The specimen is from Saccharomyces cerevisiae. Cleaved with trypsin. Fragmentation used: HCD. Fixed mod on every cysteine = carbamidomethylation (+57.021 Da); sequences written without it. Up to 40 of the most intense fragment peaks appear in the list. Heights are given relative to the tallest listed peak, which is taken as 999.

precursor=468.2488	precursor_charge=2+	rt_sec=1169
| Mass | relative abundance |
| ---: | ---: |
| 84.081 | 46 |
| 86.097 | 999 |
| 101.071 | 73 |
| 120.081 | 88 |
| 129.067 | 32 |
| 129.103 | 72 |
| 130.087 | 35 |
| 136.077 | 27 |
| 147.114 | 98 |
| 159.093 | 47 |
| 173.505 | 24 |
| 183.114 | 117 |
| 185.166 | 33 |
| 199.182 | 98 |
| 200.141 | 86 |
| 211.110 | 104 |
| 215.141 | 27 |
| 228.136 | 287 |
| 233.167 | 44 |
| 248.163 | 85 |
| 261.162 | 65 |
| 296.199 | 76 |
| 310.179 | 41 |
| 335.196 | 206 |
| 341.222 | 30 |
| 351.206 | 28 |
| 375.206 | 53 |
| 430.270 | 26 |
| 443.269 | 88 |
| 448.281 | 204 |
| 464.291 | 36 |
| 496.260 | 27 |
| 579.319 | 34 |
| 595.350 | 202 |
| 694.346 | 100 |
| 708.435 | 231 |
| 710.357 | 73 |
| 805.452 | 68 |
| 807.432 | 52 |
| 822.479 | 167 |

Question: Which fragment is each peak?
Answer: 147.114: y1 +K; 351.206: y3 +GF; 464.291: y4 +L; 579.319: y5 +D; 694.346: y6 +D; 807.432: y7 +L; 129.067: b2 +GA; 129.103: y1-H2O; 130.087: y1-NH3; 101.071: a2; 84.081: immonium K-NH3; 86.097: immonium L/I; 120.081: immonium F

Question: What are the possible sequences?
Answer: {"GALDDLGFK": 0.99}

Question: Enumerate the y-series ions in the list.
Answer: y1, y3, y4, y5, y6 and y7.

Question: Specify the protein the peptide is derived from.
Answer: Glycogen phosphorylase (GPH1, P06738), residues 163 to 171.